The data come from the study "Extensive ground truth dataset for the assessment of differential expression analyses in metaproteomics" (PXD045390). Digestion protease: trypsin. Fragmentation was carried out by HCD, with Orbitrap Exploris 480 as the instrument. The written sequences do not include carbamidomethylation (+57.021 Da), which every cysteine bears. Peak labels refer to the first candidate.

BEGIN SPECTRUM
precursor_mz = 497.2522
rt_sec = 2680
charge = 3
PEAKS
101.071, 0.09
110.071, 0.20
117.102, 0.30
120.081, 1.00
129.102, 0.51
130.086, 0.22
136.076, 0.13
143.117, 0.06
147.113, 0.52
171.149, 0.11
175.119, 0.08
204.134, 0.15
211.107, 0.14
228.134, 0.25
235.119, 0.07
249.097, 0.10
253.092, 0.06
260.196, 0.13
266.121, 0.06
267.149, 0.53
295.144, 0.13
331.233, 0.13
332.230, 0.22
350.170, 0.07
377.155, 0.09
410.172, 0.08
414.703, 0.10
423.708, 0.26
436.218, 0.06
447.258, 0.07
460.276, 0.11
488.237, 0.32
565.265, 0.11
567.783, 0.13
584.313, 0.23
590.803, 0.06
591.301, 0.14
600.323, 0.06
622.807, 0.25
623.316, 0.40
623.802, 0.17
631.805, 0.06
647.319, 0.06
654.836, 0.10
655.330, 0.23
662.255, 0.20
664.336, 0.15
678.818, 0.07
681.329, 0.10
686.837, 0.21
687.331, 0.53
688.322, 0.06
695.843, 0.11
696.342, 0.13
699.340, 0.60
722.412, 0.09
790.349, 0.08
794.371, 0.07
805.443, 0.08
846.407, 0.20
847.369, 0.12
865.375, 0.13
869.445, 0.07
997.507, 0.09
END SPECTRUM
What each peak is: 101.071 = immonium Q, 110.071 = immonium H, 129.102 = y1-H2O, 130.086 = y1-NH3, 136.076 = immonium Y, 147.113 = y1, 211.107 = b2-NH3, 228.134 = b2, 260.196 = y2, 331.233 = y3, 410.172 = int(M(ox)VY), 460.276 = y4, 567.783 = y9^2, 622.807 = y10-H2O^2, 631.805 = y10^2, 686.837 = y11-H2O^2, 687.331 = y11-NH3^2, 695.843 = y11^2, 696.342 = y11^2 iso1, 722.412 = y6, 805.443 = y7-CH4SO, 869.445 = y7, 997.507 = y8
Putative IDs:
1) VQQHQM(ox)VYEALK | 99%
Molecular formula: C65H104N18O20S | Intensity explained: 37% | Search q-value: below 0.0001 | Stretches of unproven order: V7-Y8